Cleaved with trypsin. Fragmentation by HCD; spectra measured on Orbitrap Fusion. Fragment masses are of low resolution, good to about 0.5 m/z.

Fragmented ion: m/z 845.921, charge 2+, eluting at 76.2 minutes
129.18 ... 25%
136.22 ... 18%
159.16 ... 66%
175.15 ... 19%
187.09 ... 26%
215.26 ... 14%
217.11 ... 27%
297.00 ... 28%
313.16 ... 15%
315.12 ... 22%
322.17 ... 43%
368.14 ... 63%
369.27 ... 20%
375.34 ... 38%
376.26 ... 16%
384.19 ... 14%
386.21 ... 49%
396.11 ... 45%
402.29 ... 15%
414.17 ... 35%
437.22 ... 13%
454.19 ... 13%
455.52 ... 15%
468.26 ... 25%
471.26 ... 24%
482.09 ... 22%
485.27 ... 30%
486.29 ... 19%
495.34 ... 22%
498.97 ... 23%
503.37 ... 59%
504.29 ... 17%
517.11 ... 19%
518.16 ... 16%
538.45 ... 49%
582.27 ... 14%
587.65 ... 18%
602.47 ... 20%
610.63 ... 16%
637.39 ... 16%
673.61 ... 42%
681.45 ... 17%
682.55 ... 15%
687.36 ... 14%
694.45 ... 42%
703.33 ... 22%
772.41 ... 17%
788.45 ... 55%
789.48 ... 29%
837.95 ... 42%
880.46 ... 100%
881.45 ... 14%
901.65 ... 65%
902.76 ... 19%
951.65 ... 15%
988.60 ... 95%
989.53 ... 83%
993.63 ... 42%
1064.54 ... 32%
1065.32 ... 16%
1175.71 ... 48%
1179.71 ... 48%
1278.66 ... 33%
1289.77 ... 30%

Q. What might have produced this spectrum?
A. SVDTNWSLDAVQSLR 0.99

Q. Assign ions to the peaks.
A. 175.15 = y(1); 375.34 = y(3); 503.37 = y(4); 602.47 = y(5); 673.61 = y(6); 788.45 = y(7); 901.65 = y(8); 988.60 = y(9); 187.09 = b(2); 703.33 = b(6); 772.41 = b(7)-H2O; 504.29 = y(4) M+1; 789.48 = y(7) M+1; 902.76 = y(8) M+1